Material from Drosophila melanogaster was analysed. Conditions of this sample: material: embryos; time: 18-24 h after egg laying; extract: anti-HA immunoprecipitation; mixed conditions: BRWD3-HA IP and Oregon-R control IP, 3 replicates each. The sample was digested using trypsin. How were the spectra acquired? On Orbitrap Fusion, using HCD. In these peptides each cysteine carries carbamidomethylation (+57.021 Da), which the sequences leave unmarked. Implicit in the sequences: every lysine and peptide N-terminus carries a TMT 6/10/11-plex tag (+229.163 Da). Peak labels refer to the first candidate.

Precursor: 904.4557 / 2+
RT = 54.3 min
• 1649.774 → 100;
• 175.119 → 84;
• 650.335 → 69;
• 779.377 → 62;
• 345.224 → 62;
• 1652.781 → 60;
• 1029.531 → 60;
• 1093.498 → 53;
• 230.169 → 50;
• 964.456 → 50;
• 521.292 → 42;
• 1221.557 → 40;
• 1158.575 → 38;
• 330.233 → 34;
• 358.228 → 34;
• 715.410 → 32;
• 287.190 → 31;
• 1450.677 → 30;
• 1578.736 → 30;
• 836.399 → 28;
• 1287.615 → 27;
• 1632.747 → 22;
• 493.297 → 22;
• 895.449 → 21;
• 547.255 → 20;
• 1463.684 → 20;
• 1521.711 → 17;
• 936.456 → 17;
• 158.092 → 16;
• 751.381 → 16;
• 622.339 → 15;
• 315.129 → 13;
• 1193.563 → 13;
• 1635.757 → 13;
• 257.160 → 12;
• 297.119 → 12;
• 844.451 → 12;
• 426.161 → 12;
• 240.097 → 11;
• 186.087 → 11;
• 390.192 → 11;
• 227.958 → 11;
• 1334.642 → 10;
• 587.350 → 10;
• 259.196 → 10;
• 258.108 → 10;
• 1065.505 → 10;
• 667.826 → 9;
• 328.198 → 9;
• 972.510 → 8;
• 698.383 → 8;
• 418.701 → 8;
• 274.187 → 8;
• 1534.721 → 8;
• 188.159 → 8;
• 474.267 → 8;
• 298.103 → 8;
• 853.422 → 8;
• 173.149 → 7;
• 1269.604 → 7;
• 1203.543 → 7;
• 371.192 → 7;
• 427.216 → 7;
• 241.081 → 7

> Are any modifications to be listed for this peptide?
No, none to report.

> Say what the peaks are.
{"175.119": "y1", "274.187": "y2", "345.224": "y3", "474.267": "y4", "587.350": "y5", "715.410": "y6", "844.451": "y7", "972.510": "y8", "1029.531": "y9", "1158.575": "y10", "1287.615": "y11", "1450.677": "y12", "1521.711": "y13", "287.190": "b1", "358.228": "b2", "521.292": "b3", "650.335": "b4", "779.377": "b5", "836.399": "b6", "964.456": "b7", "1093.498": "b8", "1221.557": "b9", "1334.642": "b10", "1463.684": "b11", "1534.721": "b12", "158.092": "y1-NH3", "257.160": "y2-NH3", "328.198": "y3-NH3", "698.383": "y6-NH3", "1269.604": "y11-H2O", "1203.543": "b9-H2O", "259.196": "a1", "330.233": "a2", "493.297": "a3", "622.339": "a4", "751.381": "a5", "936.456": "a7", "1065.505": "a8", "1193.563": "a9", "895.449": "p-H2O^2", "186.087": "int(GQ)", "240.097": "int(QE-H2O)", "258.108": "int(QE)", "297.119": "int(EGQ-H2O)", "315.129": "int(EGQ)", "371.192": "int(EQL)", "230.169": "intact tag"}

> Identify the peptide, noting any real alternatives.
1. GAYEEGQEQLEAVR	0.99